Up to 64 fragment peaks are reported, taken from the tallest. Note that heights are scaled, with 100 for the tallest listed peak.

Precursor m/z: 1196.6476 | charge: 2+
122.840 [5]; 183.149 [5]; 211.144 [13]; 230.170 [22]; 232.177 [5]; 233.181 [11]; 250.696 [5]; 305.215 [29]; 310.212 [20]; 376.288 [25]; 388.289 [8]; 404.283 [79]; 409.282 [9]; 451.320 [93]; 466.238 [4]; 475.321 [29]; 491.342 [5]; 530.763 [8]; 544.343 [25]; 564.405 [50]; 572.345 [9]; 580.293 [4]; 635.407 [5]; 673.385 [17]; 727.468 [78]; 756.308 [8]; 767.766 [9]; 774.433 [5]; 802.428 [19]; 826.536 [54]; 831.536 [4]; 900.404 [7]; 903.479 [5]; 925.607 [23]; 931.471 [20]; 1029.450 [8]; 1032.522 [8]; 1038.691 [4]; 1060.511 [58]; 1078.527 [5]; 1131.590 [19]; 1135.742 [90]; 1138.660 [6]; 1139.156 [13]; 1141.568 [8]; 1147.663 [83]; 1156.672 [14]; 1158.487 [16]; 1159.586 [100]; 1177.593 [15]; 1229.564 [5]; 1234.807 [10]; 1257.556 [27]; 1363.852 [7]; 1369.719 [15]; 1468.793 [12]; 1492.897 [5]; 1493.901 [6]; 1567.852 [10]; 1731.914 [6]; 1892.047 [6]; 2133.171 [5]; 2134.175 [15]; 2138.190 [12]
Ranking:
1) [+304.2071]-VAS[+79.9663]EEEEVPLVVYLK[+304.2071] (0.99)
PTMs: a TMTpro tag on the N-terminus, phosphorylation on S3 and a TMTpro tag on K15; Chemical formula: C94[13C]14H177N18[15N]4O35P; Intensity explained: 81%; Organism: Mus musculus; Neutral mass: 2391.281 Da
Annotation:
122.840 [5] (unknown); 183.149 [5] (int PL-CO); 211.144 [13] (int PL); 230.170 [22] (unknown); 232.177 [5] (unknown); 233.181 [11] (unknown); 250.696 [5] (unknown); 305.215 [29] (cleaved tag); 310.212 [20] (int VPL); 376.288 [25] (a1); 388.289 [8] (unknown); 404.283 [79] (b1); 409.282 [9] (int VPLV); 451.320 [93] (y1); 466.238 [4] (unknown); 475.321 [29] (b2); 491.342 [5] (unknown); 530.763 [8] (unknown); 544.343 [25] (b3-H3PO4); 564.405 [50] (y2); 572.345 [9] (int PLVVY); 580.293 [4] (unknown); 635.407 [5] (unknown); 673.385 [17] (b4-H3PO4); 727.468 [78] (y3); 756.308 [8] (unknown); 767.766 [9] (unknown); 774.433 [5] (unknown); 802.428 [19] (b5-H3PO4); 826.536 [54] (y4); 831.536 [4] (unknown); 900.404 [7] (b5); 903.479 [5] (unknown); 925.607 [23] (y5); 931.471 [20] (b6-H3PO4); 1029.450 [8] (b6); 1032.522 [8] (unknown); 1038.691 [4] (y6); 1060.511 [58] (b7-H3PO4); 1078.527 [5] (unknown); 1131.590 [19] (unknown); 1135.742 [90] (y7); 1138.660 [6] (unknown); 1139.156 [13] (unknown); 1141.568 [8] (unknown); 1147.663 [83] (p-H3PO4++); 1156.672 [14] (unknown); 1158.487 [16] (b7); 1159.586 [100] (b8-H3PO4); 1177.593 [15] (unknown); 1229.564 [5] (a8); 1234.807 [10] (y8); 1257.556 [27] (b8); 1363.852 [7] (y9); 1369.719 [15] (b10-H3PO4); 1468.793 [12] (b11-H3PO4); 1492.897 [5] (y10); 1493.901 [6] (y10 M+1); 1567.852 [10] (b12-H3PO4); 1731.914 [6] (unknown); 1892.047 [6] (unknown); 2133.171 [5] (unknown); 2134.175 [15] (unknown); 2138.190 [12] (unknown)

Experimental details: Biological source: Mus musculus. Sample conditions: material: whole brain; time: postnatal day 21; extract: phosphopeptide immunoaffinity enrichment. Proteolysis: trypsin. Peptides were fragmented with HCD and the spectra were recorded on Orbitrap Fusion.